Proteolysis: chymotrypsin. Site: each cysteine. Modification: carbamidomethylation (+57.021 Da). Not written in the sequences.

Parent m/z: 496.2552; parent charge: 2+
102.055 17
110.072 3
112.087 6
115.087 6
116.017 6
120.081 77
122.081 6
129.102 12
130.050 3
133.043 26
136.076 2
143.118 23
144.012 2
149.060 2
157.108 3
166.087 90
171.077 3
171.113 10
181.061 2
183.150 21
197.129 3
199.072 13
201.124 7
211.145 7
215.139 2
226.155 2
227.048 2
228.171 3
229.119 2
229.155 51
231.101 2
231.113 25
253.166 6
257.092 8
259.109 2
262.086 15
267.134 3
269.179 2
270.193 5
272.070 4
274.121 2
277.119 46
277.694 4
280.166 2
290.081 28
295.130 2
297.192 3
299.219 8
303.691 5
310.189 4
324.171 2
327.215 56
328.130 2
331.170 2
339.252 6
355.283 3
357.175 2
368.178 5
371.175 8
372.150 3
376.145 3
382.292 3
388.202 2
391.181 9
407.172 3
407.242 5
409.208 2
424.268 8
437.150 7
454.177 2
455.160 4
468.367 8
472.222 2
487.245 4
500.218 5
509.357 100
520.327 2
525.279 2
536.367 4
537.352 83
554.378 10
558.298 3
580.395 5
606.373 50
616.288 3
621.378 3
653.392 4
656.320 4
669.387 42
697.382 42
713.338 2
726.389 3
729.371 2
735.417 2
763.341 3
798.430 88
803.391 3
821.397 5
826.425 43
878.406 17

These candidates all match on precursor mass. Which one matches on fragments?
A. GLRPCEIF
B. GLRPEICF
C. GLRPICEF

GLRPICEF, listed as C. Matched ions (b and y): 8 for A, 6 for B and 11 for C.

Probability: 99%
Assignments:
ion	m/z
E immonium	102.055
R-NH3 immonium	112.087
F immonium	120.081
C(cam) immonium	133.043
a(2)	143.118
y(1)	166.087
b(2)	171.113
internal-PI-CO	183.150
internal-PI	211.145
internal-CE-CO	262.086
b(5)++	269.179
internal-LR	270.193
internal-CE-H2O	272.070
internal-IC	274.121
y(2)-H2O	277.119
internal-CE	290.081
y(2)	295.130
a(3)	299.219
b(3)-NH3	310.189
b(3)	327.215
internal-PIC	371.175
b(4)-NH3	407.242
b(4)	424.268
y(3)-H2O	437.150
y(3)	455.160
internal-PICE	500.218
a(5)	509.357
b(5)-NH3	520.327
b(5)	537.352
a(6)	669.387
b(6)	697.382
a(7)	798.430
y(6)-H2O	803.391
y(6)	821.397
b(7)	826.425